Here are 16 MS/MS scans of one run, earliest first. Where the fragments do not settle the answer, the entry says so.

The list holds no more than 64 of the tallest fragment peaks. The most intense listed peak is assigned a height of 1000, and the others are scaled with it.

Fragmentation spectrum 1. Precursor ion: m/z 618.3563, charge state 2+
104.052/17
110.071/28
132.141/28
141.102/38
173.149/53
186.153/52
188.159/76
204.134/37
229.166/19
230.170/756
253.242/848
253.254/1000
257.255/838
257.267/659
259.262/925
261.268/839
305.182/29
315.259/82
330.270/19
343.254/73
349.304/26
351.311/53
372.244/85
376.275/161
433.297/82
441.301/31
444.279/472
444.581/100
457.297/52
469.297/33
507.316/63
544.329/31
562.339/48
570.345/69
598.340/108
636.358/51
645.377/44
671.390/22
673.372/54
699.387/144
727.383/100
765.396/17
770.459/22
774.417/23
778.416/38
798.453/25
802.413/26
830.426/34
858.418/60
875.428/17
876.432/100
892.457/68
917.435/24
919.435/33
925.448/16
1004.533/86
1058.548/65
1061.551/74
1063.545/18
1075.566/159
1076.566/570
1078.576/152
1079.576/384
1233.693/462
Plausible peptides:
1) [+229.1629]-LNSEEGK[+229.1629] via the M+1 peak, 0.85
Identified fragments:
230.170	whole tag
315.259	a1
343.254	b1
376.275	y1
433.297	y2
457.297	b2
544.329	b3
562.339	y3
645.377	a4
673.372	b4
774.417	a5
778.416	y5
802.413	b5
875.428	y6-NH3
876.432	y6-NH3 13C
892.457	y6

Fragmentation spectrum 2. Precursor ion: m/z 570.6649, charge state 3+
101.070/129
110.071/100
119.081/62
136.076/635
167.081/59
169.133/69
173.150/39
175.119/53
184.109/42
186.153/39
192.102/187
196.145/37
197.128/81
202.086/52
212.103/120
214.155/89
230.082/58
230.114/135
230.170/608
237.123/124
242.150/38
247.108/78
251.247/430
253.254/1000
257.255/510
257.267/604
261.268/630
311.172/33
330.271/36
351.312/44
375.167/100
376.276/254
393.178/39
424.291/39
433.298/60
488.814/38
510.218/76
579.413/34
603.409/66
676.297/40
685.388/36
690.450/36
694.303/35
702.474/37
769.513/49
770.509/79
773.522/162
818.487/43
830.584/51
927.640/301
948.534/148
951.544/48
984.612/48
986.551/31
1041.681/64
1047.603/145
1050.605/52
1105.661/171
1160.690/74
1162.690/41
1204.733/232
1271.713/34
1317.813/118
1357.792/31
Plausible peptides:
1) YTQLVEENK[+229.1629]K[+229.1629], 0.90
Identified fragments:
101.070	immonium Q
136.076	immonium Y
230.170	whole tag
237.123	a2
247.108	b2-H2O
375.167	b3-H2O
376.276	y1
393.178	b3
424.291	y3 2+
488.814	y4 2+
1105.661	y5
1204.733	y6
1317.813	y7

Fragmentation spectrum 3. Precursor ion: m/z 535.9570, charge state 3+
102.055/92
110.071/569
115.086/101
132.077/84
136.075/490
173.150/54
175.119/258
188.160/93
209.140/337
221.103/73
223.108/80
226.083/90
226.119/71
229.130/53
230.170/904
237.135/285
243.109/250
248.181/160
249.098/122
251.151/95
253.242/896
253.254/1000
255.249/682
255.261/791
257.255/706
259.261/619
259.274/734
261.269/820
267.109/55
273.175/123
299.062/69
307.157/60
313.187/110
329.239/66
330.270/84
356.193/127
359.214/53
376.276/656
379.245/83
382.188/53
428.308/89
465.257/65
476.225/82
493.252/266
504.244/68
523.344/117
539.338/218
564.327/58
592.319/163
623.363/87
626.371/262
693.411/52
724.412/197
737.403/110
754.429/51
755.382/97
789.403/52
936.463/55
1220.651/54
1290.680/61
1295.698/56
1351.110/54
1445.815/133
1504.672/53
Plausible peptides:
1) NQIHVYPQSYK[+229.1629], 0.99
Identified fragments:
110.071	immonium H
136.075	immonium Y
226.083	b2-NH3
230.170	whole tag
243.109	b2
356.193	b3
376.276	y1
465.257	a4
476.225	b4-NH3
493.252	b4
539.338	y2
564.327	a5
592.319	b5
626.371	y3
737.403	y4-NH3
754.429	y4
755.382	b6

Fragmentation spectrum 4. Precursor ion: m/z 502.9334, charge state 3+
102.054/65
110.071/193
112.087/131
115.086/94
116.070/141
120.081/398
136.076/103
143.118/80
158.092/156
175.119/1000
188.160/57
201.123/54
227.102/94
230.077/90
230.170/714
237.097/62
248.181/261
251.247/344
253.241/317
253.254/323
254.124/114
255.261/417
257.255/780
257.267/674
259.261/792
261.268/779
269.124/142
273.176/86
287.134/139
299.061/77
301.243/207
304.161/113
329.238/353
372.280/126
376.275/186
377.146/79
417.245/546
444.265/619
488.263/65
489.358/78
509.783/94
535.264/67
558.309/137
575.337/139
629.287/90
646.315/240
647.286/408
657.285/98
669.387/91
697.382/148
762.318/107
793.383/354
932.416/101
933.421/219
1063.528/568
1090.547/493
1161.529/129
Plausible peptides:
1) [+229.1629]-VDNRFNDIER, 0.99
Identified fragments:
102.054	immonium E
112.087	immonium R-NH3
120.081	immonium F
158.092	y1-NH3
175.119	y1
230.170	whole tag
287.134	y2-NH3
301.243	a1
304.161	y2
329.238	b1
377.146	int FND
417.245	y3
444.265	b2
488.263	b6 2+
558.309	b3
629.287	y5-NH3
646.315	y5
697.382	b4-NH3
793.383	y6
1063.528	y8
1090.547	b7
1161.529	y9-NH3

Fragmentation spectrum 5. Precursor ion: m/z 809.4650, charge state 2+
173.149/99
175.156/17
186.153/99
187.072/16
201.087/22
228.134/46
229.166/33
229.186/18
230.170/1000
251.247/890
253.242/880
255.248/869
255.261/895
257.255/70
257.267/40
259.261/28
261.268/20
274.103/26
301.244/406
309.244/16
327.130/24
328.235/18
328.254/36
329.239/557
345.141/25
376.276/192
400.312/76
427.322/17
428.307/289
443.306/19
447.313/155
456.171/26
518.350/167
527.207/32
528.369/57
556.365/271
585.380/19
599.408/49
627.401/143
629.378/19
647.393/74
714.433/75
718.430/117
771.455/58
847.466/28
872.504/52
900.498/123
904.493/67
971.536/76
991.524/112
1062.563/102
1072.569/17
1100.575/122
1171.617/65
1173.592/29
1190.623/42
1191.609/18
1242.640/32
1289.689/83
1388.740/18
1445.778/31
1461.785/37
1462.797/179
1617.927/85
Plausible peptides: unassigned

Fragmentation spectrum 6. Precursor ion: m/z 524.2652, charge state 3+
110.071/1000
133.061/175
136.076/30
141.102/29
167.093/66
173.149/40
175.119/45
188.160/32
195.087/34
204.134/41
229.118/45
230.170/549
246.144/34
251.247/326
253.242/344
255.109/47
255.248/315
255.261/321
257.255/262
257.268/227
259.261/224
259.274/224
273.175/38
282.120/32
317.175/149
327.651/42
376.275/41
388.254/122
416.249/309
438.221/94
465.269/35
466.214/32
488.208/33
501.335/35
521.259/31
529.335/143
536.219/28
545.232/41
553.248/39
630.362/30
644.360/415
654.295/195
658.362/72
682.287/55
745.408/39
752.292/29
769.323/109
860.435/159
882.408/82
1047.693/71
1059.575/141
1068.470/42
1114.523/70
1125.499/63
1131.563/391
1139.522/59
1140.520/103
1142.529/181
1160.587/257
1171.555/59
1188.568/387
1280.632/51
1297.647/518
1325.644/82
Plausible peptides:
1) [+229.1629]-WIDTDRDGHIN, 0.99
Identified fragments:
110.071	immonium H
133.061	y1
229.118	y2-NH3
230.170	whole tag
246.144	y2
388.254	a1
416.249	b1
466.214	int RDGH
488.208	int DTDR
501.335	a2
529.335	b2
644.360	b3
745.408	b4
860.435	b5
1131.563	b7
1171.555	b8-NH3
1297.647	a9
1325.644	b9

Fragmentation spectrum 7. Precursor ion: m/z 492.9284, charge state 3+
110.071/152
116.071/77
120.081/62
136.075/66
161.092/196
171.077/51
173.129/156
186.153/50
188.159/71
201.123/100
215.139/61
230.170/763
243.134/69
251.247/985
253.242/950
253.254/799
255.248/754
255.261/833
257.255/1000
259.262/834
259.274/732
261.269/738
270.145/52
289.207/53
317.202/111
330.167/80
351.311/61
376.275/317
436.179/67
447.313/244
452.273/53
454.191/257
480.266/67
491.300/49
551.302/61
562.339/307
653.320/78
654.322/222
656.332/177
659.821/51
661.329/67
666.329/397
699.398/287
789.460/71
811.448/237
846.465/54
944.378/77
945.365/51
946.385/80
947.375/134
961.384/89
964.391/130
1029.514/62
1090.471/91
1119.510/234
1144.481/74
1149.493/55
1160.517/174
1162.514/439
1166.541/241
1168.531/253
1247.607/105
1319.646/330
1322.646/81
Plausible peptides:
1) [+229.1629]-SYADAINDK[+229.1629], carrying a sodium ion in place of a proton (+21.982 Da) at an undetermined site, 0.40
Identified fragments:
136.075	immonium Y
230.170	whole tag
289.207	a1
317.202	b1
376.275	y1
452.273	a2
480.266	b2
551.302	b3
666.329	b4
811.448	y5

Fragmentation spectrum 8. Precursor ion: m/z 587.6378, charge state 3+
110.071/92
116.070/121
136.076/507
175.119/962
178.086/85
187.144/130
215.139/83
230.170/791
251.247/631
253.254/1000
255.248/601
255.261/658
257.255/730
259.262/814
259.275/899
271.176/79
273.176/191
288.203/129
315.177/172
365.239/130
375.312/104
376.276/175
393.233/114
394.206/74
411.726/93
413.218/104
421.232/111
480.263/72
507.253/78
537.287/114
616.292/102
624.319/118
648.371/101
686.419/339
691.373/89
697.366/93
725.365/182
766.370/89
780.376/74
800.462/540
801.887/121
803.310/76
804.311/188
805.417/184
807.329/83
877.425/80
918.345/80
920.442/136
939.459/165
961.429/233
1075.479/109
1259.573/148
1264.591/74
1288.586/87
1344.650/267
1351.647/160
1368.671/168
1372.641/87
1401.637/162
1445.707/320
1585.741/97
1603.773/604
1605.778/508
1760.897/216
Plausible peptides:
1) [+229.1629]-YSGSTVDNPSLTIR + a sodium ion in place of a proton (+21.982 Da) (site open), 0.90
Identified fragments:
136.076	immonium Y
175.119	y1
230.170	whole tag
271.176	y2-NH3
288.203	y2
365.239	a1
393.233	b1
480.263	b2
537.287	b3
624.319	b4
686.419	y6
725.365	b5
800.462	y7
920.442	y8-NH3
1075.479	b8
1259.573	b10
1344.650	a11
1351.647	y13-NH3
1368.671	y13
1372.641	b11
1760.897	precursor

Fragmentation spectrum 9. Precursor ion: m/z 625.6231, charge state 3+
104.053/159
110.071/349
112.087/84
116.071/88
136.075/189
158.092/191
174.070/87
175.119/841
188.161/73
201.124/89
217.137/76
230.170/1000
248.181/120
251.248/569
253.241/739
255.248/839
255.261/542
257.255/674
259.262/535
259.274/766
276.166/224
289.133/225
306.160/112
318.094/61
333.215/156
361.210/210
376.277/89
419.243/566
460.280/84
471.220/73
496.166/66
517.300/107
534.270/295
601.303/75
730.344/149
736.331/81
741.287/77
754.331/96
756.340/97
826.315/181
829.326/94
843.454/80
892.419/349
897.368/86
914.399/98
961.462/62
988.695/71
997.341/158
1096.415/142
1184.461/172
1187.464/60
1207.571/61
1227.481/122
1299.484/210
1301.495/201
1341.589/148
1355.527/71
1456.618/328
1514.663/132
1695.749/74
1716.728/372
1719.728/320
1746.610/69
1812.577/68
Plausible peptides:
1) [+229.1629]-MVGAGSGGDGVSDDIMR plus a sodium ion in place of a proton (+21.982 Da), site not determined, 0.90
Identified fragments:
104.053	immonium M
112.087	immonium R-NH3
158.092	y1-NH3
175.119	y1
230.170	whole tag
289.133	y2-NH3
306.160	y2
318.094	int SDD
333.215	a1
361.210	b1
419.243	y3
460.280	b2
517.300	b3
534.270	y4
736.331	y6
892.419	y8
1341.589	b13
1456.618	b14
1514.663	y16

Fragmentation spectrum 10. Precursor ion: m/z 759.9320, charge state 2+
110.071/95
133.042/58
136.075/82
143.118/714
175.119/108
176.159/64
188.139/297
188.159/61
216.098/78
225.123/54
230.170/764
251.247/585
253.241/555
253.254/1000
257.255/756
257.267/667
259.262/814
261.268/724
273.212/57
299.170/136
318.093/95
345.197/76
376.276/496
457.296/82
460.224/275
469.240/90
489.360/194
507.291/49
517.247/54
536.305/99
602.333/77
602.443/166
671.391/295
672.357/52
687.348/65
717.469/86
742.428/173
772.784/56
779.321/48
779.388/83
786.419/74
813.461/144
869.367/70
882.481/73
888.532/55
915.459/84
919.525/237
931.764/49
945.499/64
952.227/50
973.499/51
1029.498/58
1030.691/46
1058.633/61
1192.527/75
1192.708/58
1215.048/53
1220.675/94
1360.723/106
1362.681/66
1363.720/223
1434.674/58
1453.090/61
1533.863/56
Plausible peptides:
1) [+229.1629]-DDGLGVENLK[+229.1629] via the M+1 peak, 0.90
Identified fragments:
230.170	whole tag
345.197	b1
376.276	y1
460.224	b2
489.360	y2
517.247	b3
687.348	b5
786.419	b6
888.532	y6
915.459	b7
1029.498	b8
1058.633	y8

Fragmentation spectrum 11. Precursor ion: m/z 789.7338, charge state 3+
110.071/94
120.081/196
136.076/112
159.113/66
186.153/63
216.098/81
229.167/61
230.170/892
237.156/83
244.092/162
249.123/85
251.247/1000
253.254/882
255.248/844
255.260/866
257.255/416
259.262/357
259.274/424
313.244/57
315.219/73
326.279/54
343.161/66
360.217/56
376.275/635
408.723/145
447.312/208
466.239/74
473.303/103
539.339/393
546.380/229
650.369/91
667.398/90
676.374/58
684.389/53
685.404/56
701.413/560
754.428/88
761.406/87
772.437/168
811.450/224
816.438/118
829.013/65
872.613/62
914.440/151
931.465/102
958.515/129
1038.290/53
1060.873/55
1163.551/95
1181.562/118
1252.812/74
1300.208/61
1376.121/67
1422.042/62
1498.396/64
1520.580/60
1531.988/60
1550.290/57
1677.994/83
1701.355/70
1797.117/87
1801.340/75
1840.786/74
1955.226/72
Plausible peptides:
1) [+229.1629]-SRLN[+0.9840]N[+0.9840]DYSVEFGSQYK[+229.1629], 0.98
Identified fragments:
120.081	immonium F
136.076	immonium Y
230.170	whole tag
237.156	b2 2+
376.275	y1
408.723	b5 2+
466.239	b6 2+
473.303	b2
539.339	y2
650.369	y3-NH3
667.398	y3
684.389	b4-NH3
701.413	b4
754.428	y4
811.450	y5
816.438	b5
914.440	b6-NH3
931.465	b6
958.515	y6
1163.551	b8-H2O
1181.562	b8

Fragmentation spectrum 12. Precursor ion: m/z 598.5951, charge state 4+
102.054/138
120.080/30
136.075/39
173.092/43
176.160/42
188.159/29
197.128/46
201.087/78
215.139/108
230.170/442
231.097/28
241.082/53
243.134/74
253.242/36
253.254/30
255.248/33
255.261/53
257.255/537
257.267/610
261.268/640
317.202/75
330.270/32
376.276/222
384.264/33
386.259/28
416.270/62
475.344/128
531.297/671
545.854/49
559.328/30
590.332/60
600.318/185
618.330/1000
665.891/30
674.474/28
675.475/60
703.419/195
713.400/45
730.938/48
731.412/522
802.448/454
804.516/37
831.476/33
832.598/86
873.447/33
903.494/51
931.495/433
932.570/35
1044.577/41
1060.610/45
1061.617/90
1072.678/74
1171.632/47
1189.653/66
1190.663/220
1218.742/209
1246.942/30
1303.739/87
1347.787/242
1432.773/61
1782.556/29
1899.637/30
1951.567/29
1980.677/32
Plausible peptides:
1) [+229.1629]-SVDSLAEIEEQEK[+229.1629]VK[+229.1629], 0.75
Identified fragments:
102.054	immonium E
173.092	int AE-CO
201.087	int AE
215.139	int EI-CO
230.170	whole tag
243.134	int EI
317.202	b1
376.276	y1
416.270	b2
475.344	y2
531.297	b3
590.332	a4
600.318	b4-H2O
618.330	b4
703.419	a5
713.400	b5-H2O
730.938	y8 2+
731.412	b5
802.448	b6
832.598	y3
903.494	a7
931.495	b7
1044.577	b8
1072.678	y5-NH3
1218.742	y6
1347.787	y7

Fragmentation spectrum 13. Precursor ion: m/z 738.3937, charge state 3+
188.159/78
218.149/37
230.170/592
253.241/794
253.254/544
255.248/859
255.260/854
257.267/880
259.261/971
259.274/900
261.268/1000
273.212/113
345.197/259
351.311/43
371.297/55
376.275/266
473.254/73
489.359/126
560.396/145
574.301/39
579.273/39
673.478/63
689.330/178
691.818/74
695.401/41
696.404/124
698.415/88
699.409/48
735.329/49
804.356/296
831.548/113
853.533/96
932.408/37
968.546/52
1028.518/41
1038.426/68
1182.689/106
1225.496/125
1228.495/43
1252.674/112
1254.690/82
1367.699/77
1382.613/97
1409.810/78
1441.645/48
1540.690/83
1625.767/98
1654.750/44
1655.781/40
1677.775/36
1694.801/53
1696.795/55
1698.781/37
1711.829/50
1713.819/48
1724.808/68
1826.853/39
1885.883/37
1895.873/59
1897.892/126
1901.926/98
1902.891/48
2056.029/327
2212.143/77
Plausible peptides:
1) [+229.1629]-DQTDDQVTIDSALAIK[+229.1629] and a sodium ion in place of a proton (+21.982 Da), position not fixed by the fragments, 0.90
Identified fragments:
230.170	whole tag
345.197	b1
376.275	y1
473.254	b2
489.359	y2
560.396	y3
574.301	b3
673.478	y4
689.330	b4
696.404	y11-H2O 2+
804.356	b5
831.548	y6
932.408	b6
968.546	y7
1182.689	y9
1382.613	b10
1409.810	y11
1540.690	b12
1724.808	b14

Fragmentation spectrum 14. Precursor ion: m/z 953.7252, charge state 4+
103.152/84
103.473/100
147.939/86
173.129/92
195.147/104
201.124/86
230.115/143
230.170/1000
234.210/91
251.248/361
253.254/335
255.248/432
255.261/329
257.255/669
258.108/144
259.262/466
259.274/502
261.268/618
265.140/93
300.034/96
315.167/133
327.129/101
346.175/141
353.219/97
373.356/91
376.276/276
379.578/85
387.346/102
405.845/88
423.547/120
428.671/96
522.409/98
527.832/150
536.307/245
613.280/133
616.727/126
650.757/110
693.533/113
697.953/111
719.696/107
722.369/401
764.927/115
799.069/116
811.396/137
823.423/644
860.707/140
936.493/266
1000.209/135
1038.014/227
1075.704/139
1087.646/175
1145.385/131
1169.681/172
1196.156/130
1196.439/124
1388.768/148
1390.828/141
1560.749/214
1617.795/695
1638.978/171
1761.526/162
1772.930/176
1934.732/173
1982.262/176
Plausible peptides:
1) [+229.1629]-RGILSAVQN[+0.9840]SMDDLTQDQTVQETDITGEC[+57.0215]K[+229.1629], 0.85
Identified fragments:
230.170	whole tag
376.276	y1
527.832	b8 2+
536.307	y2
722.369	y4
823.423	y5
936.493	y6
1038.014	b17 2+
1169.681	b9
1617.795	b13

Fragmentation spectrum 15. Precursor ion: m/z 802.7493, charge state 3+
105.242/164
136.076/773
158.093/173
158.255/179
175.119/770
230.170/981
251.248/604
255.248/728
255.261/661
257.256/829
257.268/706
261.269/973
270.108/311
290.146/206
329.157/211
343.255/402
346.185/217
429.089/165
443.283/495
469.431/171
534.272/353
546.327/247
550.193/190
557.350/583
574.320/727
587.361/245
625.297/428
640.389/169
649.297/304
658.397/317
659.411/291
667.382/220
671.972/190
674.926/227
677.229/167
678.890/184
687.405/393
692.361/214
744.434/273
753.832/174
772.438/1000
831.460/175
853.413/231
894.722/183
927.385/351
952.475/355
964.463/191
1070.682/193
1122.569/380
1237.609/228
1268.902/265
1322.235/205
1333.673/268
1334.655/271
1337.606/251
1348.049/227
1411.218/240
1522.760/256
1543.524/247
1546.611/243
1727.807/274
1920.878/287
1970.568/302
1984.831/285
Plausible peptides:
1) [+229.1629]-IVDTNVNSPN[+0.9840]GIVIDYTADR, 0.90
Identified fragments:
136.076	immonium Y
158.093	y1-NH3
175.119	y1
230.170	whole tag
270.108	int PN[+0.9840]G
290.146	y2
343.255	b1
557.350	b3
625.297	y5
640.389	b4-H2O
658.397	b4
772.438	b5
853.413	y7
952.475	y8
1122.569	y10
1237.609	y11
1334.655	y12

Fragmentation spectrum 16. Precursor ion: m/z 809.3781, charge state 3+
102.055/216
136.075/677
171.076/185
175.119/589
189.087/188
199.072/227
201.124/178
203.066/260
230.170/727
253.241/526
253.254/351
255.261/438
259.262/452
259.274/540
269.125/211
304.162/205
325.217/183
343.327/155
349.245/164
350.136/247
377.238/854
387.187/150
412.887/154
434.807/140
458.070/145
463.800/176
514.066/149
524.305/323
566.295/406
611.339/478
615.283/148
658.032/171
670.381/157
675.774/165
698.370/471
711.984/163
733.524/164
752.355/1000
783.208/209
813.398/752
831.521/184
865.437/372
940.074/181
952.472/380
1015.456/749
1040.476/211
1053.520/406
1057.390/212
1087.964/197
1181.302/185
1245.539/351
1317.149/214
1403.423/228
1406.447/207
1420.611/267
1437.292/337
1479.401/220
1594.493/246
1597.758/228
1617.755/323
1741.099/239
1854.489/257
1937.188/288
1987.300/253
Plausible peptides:
1) [+229.1629]-FFSSN[+0.9840]SDTEQTSLGEYVER, 0.99
Identified fragments:
102.055	immonium E
136.075	immonium Y
171.076	int TS-H2O
175.119	y1
189.087	int TS
201.124	int SL
203.066	int SN[+0.9840]
230.170	whole tag
304.162	y2
349.245	a1
350.136	int GEY
377.238	b1
387.187	int SLGE
524.305	b2
566.295	y4
611.339	b3
698.370	b4
752.355	y6
813.398	b5
865.437	y7
952.472	y8
1015.456	b7
1053.520	y9
1245.539	b9

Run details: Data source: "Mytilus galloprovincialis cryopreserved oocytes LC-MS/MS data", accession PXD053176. Species: Mytilus galloprovincialis. Experimental condition: material: oocytes; multiplexed conditions: seawater control, DMSO 1.5 M, ethylene glycol 1.5 M, each cryoprotectant with flash freezing or monitored slow freezing; fraction: 3. Peptides were generated by digestion with trypsin. What were the spectra measured on? LTQ Orbitrap Elite.